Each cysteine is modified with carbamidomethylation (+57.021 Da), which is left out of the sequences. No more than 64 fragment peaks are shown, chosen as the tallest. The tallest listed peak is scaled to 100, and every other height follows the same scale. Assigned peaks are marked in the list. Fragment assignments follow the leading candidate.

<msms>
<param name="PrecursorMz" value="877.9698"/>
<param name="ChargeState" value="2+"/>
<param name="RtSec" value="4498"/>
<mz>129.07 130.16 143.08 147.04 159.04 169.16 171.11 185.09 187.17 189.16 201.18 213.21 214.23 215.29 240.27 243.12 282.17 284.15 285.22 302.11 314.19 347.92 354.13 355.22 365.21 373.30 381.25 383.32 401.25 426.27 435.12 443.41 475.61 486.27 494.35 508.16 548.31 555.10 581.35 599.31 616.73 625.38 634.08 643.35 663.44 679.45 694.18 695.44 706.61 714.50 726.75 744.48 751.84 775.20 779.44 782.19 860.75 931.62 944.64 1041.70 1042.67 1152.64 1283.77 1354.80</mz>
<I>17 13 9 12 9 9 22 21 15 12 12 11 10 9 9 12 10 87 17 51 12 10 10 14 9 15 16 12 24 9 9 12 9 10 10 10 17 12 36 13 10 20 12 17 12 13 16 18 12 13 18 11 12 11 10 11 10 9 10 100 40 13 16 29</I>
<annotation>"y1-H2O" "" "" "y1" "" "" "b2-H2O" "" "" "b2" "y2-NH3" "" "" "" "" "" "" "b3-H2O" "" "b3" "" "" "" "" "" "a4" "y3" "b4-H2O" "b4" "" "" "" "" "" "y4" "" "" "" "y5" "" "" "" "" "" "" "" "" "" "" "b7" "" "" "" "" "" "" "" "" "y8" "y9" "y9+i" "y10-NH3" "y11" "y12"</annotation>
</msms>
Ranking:
  STLVANQPYSLSLYAK: 99%
PTMs: none; Molecular formula: C80H127N19O25; Matched intensity: 51%; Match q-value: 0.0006; Protein: CBM-cenC domain-containing protein (FOXG_13533, A0A0J9VW04); Protein positions: 173-188; Protein's organism: Fusarium oxysporum; Measured neutral mass: 1753.925 Da

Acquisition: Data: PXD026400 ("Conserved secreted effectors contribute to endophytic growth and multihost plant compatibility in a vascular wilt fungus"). The analysed material came from Fusarium oxysporum f. sp. lycopersici 4287. The study looks for fungal effectors (Early Root Compatibility effectors) that Fusarium oxysporum secretes during early growth on host and non-host plant roots. Secreted proteins were profiled by LC-MS/MS from apoplastic fluid of infected tomato roots or from fungal culture filtrate. Only one run, likely a culture filtrate sample, is included here. The proteins underwent trypsin digestion. The peptides were measured on LTQ Orbitrap Elite. Low-resolution MS/MS; allow 0.5 m/z on fragment masses.